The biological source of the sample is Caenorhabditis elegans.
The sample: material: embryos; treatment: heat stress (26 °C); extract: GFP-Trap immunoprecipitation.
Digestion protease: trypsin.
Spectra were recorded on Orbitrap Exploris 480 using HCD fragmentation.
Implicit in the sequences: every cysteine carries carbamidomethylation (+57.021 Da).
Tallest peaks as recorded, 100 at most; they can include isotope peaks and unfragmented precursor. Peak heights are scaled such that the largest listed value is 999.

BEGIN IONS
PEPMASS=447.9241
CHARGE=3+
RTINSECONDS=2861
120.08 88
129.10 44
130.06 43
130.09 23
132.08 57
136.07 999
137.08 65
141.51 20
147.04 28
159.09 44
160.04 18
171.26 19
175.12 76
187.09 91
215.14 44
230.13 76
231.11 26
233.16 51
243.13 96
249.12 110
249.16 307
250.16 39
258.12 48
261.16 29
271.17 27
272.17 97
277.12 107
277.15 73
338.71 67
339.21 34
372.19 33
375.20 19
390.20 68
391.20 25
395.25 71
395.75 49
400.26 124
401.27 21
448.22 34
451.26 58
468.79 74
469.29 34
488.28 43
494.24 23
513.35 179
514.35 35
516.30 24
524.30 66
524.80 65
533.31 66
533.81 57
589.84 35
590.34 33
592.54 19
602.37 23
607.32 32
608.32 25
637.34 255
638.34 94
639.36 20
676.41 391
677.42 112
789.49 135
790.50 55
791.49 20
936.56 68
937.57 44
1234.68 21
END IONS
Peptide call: YLEFIYLKPR
Confidence: 99%
Mods: none; Chemical formula: C67H100N14O15; Precursor mass error: +0.9 ppm; Backbone bonds with an ion: 8 of 9; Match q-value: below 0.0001; Protein: ATPase morc-1 (morc-1, Q23243); Protein positions: 241-250; Species: Caenorhabditis elegans; Neutral mass: 1340.750 Da; Residues whose order the peaks leave open: Y1-L2
Peaks accounted for:
175.12 y(1)
272.17 y(2)
400.26 y(3)
513.35 y(4)
676.41 y(5)
338.71 y(5)²⁺
789.49 y(6)
395.25 y(6)²⁺
936.56 y(7)
468.79 y(7)²⁺
533.31 y(8)²⁺
277.15 b(2)
524.30 y(8)-H2O²⁺
249.16 a(2)
215.14 LE-CO internal
233.16 FI-CO internal
243.13 LE internal
249.12 EF-CO internal
261.16 FI internal
277.12 EF internal
372.19 LEF-H2O internal
390.20 LEF internal
120.08 imm. F
136.07 imm. Y
137.08 imm. Y iso1
250.16 a(2) iso1
339.21 y(5)²⁺ iso1
391.20 LEF internal iso1
395.75 y(6)²⁺ iso1
401.27 y(3) iso1
469.29 y(7)²⁺ iso1
514.35 y(4) iso1
524.80 y(8)-H2O²⁺ iso1
533.81 y(8)²⁺ iso1
677.42 y(5) iso1
790.50 y(6) iso1
791.49 y(6) iso2
937.57 y(7) iso1